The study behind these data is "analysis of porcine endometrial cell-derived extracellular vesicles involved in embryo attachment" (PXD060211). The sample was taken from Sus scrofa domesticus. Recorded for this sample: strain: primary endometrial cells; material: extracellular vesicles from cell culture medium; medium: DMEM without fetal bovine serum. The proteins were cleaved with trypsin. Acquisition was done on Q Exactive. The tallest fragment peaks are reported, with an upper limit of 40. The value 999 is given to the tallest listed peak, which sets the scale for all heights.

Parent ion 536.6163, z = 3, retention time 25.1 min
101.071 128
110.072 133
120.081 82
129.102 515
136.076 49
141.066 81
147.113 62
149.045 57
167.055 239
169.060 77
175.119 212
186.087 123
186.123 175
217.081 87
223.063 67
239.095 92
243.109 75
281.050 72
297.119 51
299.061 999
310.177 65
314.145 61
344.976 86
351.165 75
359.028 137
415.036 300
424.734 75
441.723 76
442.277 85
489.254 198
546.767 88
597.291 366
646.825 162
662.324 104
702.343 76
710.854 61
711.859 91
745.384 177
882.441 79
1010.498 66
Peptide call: GKVGGQAGAHGAEALER
Probability correct: 90%
PTMs: none
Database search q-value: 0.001
Precursor neutral mass: 1606.827 Da
Peptide ends: one end was not made by the enzyme
Order not fixed by the main ion series: G1-K2, G4-A7, G8-A9, G11-E16
Peak labels: y1 at 175.119, y7 at 745.384, b2 at 186.123, immonium H at 110.072, immonium Q at 101.071, y14 2+ at 662.324, y15 2+ at 711.859, y8 at 882.441, y8 2+ at 441.723, y10 at 1010.498